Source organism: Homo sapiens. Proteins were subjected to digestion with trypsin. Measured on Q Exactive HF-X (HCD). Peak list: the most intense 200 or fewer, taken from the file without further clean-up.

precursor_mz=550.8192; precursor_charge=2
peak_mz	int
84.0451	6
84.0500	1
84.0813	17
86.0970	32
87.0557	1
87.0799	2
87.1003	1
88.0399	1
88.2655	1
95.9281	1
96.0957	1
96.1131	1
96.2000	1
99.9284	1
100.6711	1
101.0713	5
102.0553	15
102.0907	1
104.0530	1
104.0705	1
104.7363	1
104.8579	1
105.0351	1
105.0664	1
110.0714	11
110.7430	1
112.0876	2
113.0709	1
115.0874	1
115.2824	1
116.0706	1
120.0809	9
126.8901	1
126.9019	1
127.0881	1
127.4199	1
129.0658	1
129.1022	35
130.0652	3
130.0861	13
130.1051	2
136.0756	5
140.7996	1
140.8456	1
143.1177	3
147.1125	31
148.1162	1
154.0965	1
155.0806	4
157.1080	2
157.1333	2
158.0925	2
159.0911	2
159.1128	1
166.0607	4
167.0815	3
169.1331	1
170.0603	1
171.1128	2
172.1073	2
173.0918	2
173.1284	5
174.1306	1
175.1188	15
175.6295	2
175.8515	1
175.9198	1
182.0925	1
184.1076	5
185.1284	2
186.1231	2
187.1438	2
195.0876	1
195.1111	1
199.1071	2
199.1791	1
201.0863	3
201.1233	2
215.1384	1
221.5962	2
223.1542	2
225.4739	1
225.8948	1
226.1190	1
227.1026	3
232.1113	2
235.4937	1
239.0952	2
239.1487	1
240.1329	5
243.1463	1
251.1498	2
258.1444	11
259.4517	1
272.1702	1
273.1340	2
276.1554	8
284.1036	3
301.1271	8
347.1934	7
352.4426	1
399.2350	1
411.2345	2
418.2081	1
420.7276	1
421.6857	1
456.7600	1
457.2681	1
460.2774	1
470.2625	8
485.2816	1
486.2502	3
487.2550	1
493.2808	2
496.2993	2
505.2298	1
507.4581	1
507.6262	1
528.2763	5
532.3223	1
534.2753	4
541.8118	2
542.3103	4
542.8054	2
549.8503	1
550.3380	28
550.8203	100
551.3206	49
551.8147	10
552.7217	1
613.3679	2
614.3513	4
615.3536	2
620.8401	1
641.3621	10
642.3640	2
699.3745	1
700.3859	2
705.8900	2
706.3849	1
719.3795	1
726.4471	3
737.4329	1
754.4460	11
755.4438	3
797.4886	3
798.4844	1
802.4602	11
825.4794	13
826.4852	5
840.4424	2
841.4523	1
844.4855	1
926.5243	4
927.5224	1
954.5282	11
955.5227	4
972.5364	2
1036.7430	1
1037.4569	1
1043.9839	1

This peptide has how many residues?
9 residues.

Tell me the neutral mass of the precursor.
Take the m/z, subtract 1.00728, multiply what remains by 2, and you get 1099.624 Da.

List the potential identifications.
RIEELLAEK
Reliability: 99%

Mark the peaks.
* 84.0451 = imm(E-18)
* 84.0813 = imm(K-17)
* 86.0970 = imm(L/I)
* 87.1003 = imm(L/I) M+1
* 102.0553 = imm(E)
* 112.0876 = imm(R-17)
* 129.1022 = y(1)-18
* 130.0861 = y(1)-17
* 130.1051 = y(1)-18 M+1
* 147.1125 = y(1)
* 148.1162 = y(1) M+1
* 258.1444 = y(2)-18
* 276.1554 = y(2)
* 347.1934 = y(3)
* 399.2350 = b(3)
* 460.2774 = y(4)
* 528.2763 = b(4)
* 541.8118 = precursor-18(2+)
* 542.3103 = precursor-17(2+)
* 550.8203 = precursor(2+)
* 551.3206 = precursor(2+) M+1
* 613.3679 = a(5)
* 641.3621 = b(5)
* 642.3640 = b(5) M+1
* 726.4471 = a(6)
* 754.4460 = b(6)
* 755.4438 = b(6) M+1
* 797.4886 = a(7)
* 825.4794 = b(7)
* 826.4852 = b(7) M+1
* 926.5243 = y(8)-18
* 927.5224 = y(8)-18 M+1
* 954.5282 = b(8)

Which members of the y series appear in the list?
y1, y2, y3 and y4.

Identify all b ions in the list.
b3, b4, b5, b6, b7 and b8.